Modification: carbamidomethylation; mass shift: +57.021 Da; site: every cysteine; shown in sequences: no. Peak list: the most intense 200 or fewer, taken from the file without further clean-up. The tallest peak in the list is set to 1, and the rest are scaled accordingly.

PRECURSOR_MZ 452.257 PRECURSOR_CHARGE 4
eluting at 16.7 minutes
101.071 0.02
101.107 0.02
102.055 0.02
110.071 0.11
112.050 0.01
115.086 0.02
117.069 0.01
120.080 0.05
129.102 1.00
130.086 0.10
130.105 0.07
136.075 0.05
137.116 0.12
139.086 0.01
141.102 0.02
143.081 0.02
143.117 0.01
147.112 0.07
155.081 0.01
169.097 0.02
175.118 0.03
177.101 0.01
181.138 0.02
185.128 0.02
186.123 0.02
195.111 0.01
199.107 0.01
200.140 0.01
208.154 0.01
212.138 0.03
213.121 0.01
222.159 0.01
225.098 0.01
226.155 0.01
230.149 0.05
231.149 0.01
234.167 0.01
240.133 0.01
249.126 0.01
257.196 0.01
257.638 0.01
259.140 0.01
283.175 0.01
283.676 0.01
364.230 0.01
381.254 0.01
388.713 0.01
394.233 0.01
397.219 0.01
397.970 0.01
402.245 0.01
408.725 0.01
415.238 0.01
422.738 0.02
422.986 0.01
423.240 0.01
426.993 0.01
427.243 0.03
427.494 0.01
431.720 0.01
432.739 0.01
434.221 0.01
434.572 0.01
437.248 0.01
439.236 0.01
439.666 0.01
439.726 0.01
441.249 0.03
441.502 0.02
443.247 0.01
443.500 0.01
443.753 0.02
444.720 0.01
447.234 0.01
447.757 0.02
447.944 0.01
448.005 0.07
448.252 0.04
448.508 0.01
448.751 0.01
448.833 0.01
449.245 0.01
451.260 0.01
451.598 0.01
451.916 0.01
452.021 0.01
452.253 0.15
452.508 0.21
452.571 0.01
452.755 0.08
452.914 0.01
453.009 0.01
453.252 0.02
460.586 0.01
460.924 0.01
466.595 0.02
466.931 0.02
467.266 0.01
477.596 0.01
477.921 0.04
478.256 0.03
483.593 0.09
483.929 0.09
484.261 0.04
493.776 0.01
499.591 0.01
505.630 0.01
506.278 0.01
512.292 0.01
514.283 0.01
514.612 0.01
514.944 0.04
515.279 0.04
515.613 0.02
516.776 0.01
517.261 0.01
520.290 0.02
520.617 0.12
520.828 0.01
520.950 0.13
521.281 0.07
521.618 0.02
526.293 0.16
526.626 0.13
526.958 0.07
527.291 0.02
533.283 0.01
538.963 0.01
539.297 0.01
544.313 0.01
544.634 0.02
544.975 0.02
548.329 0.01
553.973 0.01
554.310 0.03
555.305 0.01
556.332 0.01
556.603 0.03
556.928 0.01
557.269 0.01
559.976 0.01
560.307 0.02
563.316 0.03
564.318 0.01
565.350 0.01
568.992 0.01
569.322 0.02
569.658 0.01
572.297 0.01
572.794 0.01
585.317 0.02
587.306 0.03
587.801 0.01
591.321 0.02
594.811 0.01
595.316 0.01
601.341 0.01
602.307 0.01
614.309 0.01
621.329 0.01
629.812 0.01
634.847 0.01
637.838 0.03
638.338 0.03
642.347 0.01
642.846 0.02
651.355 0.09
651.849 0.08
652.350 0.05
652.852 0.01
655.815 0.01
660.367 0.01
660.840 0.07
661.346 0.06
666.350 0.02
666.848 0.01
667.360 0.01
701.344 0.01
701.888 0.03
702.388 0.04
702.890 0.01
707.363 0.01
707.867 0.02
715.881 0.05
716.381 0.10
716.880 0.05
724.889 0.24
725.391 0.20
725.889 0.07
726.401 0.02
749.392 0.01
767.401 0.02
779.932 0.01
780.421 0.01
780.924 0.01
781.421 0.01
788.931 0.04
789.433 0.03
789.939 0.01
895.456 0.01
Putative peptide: TKKFIRHQSDRYVK
Posterior probability: 99%
Mods: none
Share of listed intensity explained: 58%
Measured neutral mass: 1804.999 Da
Fragment annotation: 129.102 -> y1-H2O, 724.889 -> y11++, 725.391 -> y11++ 13C, 526.293 -> y12+++, 526.626 -> y12+++ 13C, 520.950 -> b12+++, 110.071 -> immonium H, 130.086 -> y1-NH3, 716.381 -> y11-NH3++, 483.929 -> y11+++ 13C, 651.355 -> y10++, 483.593 -> y11+++, 147.112 -> y1, 448.005 -> parent-NH3++++, 526.958 -> y12+++ 13C2, 725.889 -> y11++ 13C2, 130.105 -> y1-H2O 13C, 521.281 -> b12+++ 13C, 715.881 -> y11-H2O++, 716.880 -> y11-NH3++ 13C, 120.080 -> immonium F, 230.149 -> b2, 136.075 -> immonium Y, 448.252 -> parent-NH3++++ 13C, 788.931 -> y12++, 484.261 -> y11+++ 13C2, 212.138 -> b2-H2O, 789.433 -> y12++ 13C, 767.401 -> y6, 101.071 -> immonium Q, 642.846 -> y10-NH3++, 466.931 -> b11+++ 13C, 521.618 -> b12+++ 13C2, 527.291 -> y12+++ 13C3, 447.757 -> parent-H2O++++, 466.595 -> b11+++, 101.107 -> immonium K, 565.350 -> y4, 780.924 -> b12++, 213.121 -> b2-NH3, 749.392 -> y6-H2O, 426.993 -> y13++++, 439.726 -> y7-NH3++, 642.347 -> y10-H2O++, 283.175 -> y4++, 780.421 -> y12-NH3++, 789.939 -> y12++ 13C2, 434.572 -> y10+++, 467.266 -> b11+++ 13C2, 594.811 -> y9++, 568.992 -> y13+++, 595.316 -> y9++ 13C, 553.973 -> b13+++, 895.456 -> y7, 555.305 -> b9-NH3++, 779.932 -> y12-H2O++, 781.421 -> b12++ 13C

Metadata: The sample analysed here came from Homo sapiens. Recorded for this sample: material: cell lysate; method: SILAC, Q Exactive; silac pair: MCF-10A vs MCF-7. Protease used: trypsin. Which fragmentation method? HCD.